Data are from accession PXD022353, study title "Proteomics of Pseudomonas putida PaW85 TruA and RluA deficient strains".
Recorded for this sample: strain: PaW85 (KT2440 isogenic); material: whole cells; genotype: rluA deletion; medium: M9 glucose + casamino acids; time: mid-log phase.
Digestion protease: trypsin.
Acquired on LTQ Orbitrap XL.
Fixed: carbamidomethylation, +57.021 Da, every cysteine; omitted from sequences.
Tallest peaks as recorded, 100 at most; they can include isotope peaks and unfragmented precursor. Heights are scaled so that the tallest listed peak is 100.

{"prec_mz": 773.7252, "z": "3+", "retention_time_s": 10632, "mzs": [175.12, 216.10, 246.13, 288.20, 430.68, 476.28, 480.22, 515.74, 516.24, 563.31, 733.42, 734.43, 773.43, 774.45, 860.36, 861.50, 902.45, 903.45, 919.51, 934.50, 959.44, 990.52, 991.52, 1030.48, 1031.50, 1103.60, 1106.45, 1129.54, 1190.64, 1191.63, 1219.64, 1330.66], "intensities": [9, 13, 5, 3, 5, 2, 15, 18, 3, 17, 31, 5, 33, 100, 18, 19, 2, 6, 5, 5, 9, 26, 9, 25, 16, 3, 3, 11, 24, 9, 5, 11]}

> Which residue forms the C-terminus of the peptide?
Arginine, symbol R.

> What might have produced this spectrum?
RQGASACEVAVSLEQGLSTTVR
Estimated probability: 0.90

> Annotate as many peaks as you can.
mz,ion
175.12,y1
476.28,y4
563.31,y5
733.42,y7
990.52,y9
1103.60,y10
1190.64,y11
860.36,b8
430.68,b8(2+)
959.44,b9
480.22,b9(2+)
1030.48,b10
515.74,b10(2+)
1129.54,b11
216.10,internal-GAS
516.24,b10(2+) isotope
734.43,y7 isotope
991.52,y9 isotope

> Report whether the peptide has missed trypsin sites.
Missed cleavages: 1; C-terminal to R1.

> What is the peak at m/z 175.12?
m/z: 175.12 | Ion: y1 | Description: the last residue (R), charge 1+

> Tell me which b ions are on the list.
b8, b9, b10 and b11.